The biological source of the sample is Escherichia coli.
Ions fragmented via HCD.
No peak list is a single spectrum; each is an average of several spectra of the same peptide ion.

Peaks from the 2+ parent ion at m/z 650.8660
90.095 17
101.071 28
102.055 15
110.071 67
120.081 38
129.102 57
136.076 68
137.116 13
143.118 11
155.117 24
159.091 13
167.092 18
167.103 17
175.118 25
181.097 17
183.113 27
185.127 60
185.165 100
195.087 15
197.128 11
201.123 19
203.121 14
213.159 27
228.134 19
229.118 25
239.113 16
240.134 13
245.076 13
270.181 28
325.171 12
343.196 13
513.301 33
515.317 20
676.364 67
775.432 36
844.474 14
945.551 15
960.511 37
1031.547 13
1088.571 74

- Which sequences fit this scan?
  VIGAGQVYGLSAR[+10.0083] (confidence 0.99)

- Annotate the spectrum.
  185.17 = a2, 1088.57 = y11, 136.08 = immonium Y, 676.36 = y6, 185.13 = y1, 960.51 = y9, 775.43 = y7, 513.30 = y5, 101.07 = immonium Q, 270.18 = b3, 213.16 = b2, 183.11 = int. LS-H2O, 201.12 = int. LS, 228.13 = int. QV, 343.20 = y3, 1031.55 = y10

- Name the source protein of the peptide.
  Glucans biosynthesis protein G (mdoG, P33136), residues 159 to 171.